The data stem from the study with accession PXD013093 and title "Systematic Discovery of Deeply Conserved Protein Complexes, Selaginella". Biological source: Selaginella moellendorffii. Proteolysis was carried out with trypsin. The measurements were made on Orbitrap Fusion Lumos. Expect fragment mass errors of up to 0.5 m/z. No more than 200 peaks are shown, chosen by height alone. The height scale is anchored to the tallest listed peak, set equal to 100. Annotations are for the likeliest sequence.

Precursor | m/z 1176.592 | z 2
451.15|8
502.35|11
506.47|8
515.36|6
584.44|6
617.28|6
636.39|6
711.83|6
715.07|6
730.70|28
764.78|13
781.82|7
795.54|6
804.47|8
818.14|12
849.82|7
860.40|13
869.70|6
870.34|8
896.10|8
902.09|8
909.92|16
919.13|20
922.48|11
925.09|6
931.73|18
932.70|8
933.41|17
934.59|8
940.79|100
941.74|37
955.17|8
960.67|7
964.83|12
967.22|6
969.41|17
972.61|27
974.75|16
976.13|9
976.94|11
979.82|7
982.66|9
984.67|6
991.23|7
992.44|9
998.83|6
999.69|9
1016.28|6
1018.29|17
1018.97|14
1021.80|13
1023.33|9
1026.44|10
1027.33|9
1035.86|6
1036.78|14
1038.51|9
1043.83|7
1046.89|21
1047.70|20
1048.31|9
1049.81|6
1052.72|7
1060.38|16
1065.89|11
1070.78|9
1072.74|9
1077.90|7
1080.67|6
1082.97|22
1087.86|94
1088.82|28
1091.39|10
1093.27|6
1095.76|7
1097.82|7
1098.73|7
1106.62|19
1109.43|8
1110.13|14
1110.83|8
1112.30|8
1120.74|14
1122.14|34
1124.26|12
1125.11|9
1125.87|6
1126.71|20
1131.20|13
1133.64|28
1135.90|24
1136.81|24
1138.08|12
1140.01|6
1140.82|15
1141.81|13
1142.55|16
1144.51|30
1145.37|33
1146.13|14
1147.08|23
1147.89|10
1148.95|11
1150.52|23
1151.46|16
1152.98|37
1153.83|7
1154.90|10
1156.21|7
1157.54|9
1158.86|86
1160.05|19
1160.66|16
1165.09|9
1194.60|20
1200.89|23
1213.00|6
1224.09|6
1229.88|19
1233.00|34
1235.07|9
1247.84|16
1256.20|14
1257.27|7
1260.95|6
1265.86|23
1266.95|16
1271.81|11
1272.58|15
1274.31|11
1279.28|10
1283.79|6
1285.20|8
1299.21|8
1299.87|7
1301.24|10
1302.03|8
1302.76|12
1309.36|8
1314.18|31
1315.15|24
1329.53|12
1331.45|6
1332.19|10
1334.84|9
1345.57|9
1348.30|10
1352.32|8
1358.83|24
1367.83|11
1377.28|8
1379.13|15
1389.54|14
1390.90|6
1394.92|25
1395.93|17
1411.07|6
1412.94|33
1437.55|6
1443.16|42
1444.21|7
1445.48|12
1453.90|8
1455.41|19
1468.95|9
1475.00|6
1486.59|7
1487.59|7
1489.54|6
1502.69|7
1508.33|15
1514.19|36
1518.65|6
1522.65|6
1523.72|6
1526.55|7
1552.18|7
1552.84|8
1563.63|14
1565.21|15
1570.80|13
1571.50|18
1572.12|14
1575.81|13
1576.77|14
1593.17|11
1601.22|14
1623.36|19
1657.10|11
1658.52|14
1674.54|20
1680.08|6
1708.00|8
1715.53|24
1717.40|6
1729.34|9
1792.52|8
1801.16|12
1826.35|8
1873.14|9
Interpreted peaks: 730.70 y6 | 940.79 y8 +PI | 1087.86 y9 +M(+15.99) | 1200.89 y10 +I | 1314.18 y11 +L | 1443.16 y12 +E | 1514.19 y13 +A | 1016.28 y19^2+ | 1097.82 y20^2+ +Y | 1152.98 b12 | 1265.86 b13 +I | 1412.94 b14 +M(+15.99) | 1247.84 b13-H2O | 1394.92 b14-H2O | 941.74 y8 isotope | 1088.82 y9 isotope | 1153.83 b12 isotope | 1266.95 b13 isotope | 1315.15 y11 isotope | 1444.21 y12 isotope
Suggested sequence: TGYSTQGSGAELIM(+15.99)PILDNQLK
Conf.: 99%
Could also be: none
Mods: oxidation on M14
Cleavages seen: 9 of 21
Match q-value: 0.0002
Precursor neutral mass: 2351.169 Da
Order taken from the database: T1-G2, S4-G9, P15-I16, L17-K22